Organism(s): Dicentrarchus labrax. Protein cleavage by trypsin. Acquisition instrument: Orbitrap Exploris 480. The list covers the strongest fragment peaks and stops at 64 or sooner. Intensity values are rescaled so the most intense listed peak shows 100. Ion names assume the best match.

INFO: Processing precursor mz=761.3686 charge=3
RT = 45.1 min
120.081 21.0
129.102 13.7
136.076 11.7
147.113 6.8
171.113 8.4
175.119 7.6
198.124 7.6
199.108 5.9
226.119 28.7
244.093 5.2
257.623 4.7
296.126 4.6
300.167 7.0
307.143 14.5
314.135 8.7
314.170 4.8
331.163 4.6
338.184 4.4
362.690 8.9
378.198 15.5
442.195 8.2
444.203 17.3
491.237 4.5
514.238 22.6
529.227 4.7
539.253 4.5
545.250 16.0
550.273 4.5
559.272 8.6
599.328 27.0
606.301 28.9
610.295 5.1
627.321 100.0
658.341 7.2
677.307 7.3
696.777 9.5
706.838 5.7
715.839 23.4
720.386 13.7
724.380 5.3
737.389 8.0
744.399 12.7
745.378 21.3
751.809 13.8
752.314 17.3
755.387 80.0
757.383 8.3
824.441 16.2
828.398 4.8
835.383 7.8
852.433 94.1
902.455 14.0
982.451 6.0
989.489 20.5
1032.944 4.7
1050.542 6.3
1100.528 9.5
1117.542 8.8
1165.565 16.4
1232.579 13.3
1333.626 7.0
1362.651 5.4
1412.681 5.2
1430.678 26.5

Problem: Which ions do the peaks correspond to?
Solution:
mz,ion
147.113,y1
307.143,y2
444.203,y3
545.250,y4
658.341,y5
755.387,y6
378.198,y6++
902.455,y7
989.489,y8
1117.542,y9
559.272,y9++
1232.579,y10
1333.626,y11
1430.678,y12
715.839,y12++
828.398,y14++
514.238,b4
257.623,b4++
627.321,b5
724.380,b6
362.690,b6++
852.433,b7
1050.542,b9
1165.565,b10
129.102,y1-H2O
1100.528,y9-NH3
550.273,y9-H2O++
706.838,y12-H2O++
610.295,b5-NH3
1362.651,b12-H2O
599.328,a5
824.441,a7
171.113,PT-CO internal
198.124,PQ-CO internal
199.108,PT internal
226.119,PQ internal
244.093,DQ internal
296.126,PTD-H2O internal
314.135,PTD internal
442.195,QPTD internal
529.227,PTDQS internal
120.081,immonium F

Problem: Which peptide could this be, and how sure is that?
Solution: DRNQLPQPTDQSFPLTHC[Carbamidomethyl]K (confidence 99%)

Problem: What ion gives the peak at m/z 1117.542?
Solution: m/z 1117.542, ion y9, the last 9 residues (QSFPLTHCK), charge 1+.

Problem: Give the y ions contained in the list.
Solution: y1, y2, y3, y4, y5, y6, y7, y8, y9, y10, y11, y12 and y14.